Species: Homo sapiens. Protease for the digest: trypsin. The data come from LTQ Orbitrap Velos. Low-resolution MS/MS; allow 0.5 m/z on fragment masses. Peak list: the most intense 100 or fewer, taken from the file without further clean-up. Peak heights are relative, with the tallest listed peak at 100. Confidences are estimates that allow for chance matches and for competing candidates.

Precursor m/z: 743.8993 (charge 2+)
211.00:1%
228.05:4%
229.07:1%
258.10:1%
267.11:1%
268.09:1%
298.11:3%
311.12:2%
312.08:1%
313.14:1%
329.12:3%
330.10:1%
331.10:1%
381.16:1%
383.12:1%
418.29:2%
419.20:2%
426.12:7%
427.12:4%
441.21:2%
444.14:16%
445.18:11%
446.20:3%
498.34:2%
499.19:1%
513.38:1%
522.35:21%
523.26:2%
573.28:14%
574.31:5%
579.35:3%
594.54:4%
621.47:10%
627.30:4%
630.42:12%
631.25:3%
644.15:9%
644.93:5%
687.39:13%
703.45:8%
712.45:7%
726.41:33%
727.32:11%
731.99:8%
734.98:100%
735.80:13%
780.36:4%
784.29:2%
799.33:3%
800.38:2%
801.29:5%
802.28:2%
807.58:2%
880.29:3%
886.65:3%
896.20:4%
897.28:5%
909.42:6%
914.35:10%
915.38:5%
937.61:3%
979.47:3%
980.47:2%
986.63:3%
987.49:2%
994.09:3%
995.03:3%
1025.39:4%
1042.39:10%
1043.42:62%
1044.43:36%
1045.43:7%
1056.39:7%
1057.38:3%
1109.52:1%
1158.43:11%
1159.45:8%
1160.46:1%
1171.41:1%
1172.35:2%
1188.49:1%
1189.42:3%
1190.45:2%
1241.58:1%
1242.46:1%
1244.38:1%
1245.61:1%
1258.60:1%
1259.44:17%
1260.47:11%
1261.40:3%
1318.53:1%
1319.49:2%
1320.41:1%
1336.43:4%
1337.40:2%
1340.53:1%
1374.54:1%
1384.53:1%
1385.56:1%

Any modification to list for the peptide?
Yes. Modification entry: oxidation on M6 and a SILAC label on K12.

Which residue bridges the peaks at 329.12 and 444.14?
It works out to 115.02, which fits aspartate (D) (residue mass 115.03).

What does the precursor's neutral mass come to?
1485.784 Da, i.e. (m/z − 1.00728) × 2.

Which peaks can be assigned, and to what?
y2 +FK(+4.03) 298.11; y3 +F 445.18; y4 +Q 573.28; y6 +LL 799.33; y8 +PM(+15.99) 1043.42; y8(2+) 522.35; y9 +D 1158.43; y10 +T 1259.44; y10(2+) 630.42; y11(2+) +N 687.39; b2 +LN 228.05; b3 +T 329.12; b4 +D 444.14; b7 +PM(+15.99)L 801.29; b8 +L 914.35; b9 +Q 1042.39; b10 +F 1189.42; b11 +F 1336.43; y10-H2O(2+) 621.47; b4-H2O 426.12; b7-NH3 784.29; b8-NH3 897.28; b9-NH3 1025.39; p-H2O(2+) 734.98; y3 13C 446.20; y4 13C 574.31; y6 13C 800.38; b7 13C 802.28; b8 13C 915.38; y8 13C 1044.43; y9 13C 1159.45; b10 13C 1190.45; y10 13C 1260.47; b11 13C 1337.40

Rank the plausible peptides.
* LNTDPM(+15.99)LLQFFK(+4.03) (0.99)